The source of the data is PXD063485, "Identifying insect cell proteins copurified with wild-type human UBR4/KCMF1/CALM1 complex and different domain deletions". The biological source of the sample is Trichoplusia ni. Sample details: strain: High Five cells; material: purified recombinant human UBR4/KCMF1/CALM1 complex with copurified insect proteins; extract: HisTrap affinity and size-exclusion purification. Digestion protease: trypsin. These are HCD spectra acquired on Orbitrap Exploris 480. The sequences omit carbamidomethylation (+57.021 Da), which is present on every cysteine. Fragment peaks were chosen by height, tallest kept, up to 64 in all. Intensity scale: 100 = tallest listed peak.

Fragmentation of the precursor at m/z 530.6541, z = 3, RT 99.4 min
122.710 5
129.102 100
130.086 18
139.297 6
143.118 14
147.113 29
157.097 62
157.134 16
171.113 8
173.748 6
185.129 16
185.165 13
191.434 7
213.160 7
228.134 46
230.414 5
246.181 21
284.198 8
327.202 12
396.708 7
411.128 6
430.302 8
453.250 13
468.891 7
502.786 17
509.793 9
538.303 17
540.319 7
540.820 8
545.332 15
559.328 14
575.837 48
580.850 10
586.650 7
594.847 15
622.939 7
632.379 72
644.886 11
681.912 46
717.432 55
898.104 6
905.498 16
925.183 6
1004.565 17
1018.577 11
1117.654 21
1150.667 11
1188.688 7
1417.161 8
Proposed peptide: [Carbamyl]-LAVIAQHRIDALVK [85%]
Monoisotopic mass: 1588.9413 Da
Intensity explained: 71%
Residues whose order the peaks leave open: Q6-I9, A11-L12
Annotated peaks:
129.102,a(1)
130.086,y(1)-NH3
143.118,internal AV-CO
147.113,y(1)
157.097,b(1)
157.134,internal IA-CO
171.113,internal AV
185.129,internal IA
185.165,internal VI-CO
213.160,internal VI
228.134,b(2)
246.181,y(2)
284.198,internal AVI
327.202,b(3)
430.302,y(4)
540.319,y(9)++
540.820,y(9)++ isotope
545.332,y(5)
575.837,y(10)++
632.379,y(11)++
681.912,y(12)++
717.432,y(13)++
1150.667,y(10)